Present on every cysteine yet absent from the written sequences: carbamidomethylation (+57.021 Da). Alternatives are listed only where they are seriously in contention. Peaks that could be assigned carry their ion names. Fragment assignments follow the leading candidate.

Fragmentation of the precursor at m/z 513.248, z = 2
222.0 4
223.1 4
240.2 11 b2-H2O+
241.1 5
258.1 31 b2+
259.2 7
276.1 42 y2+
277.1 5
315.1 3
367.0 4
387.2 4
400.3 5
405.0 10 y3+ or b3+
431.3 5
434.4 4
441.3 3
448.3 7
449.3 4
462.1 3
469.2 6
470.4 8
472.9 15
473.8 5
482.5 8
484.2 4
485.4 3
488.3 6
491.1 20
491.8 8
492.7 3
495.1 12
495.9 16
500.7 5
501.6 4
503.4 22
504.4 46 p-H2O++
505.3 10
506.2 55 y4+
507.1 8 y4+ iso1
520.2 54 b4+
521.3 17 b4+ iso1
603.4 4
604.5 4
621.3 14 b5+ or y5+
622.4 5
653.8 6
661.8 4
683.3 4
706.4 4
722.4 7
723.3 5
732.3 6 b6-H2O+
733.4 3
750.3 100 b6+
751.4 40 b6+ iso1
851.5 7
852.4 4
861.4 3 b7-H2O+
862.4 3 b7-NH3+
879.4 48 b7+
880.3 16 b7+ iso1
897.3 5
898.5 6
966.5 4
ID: RTFDTEEK - 99%
PTMs: none
Monoisotopic mass: 1024.4825 Da
Intensity explained: 63%
Bonds covered: 4 of 7
Residues the ladder does not order: R1-T2, F3-D4, T5-E6

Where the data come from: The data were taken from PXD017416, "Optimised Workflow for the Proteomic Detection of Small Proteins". Species: Bacillus subtilis subsp. subtilis str. 168. Experimental condition: strain: 168 trp+; material: cells; extract: Lys-C digest; method: LTQ Orbitrap Elite, CID. Fragmentation was done with CID. Fragment masses are of low resolution, good to about 0.5 m/z.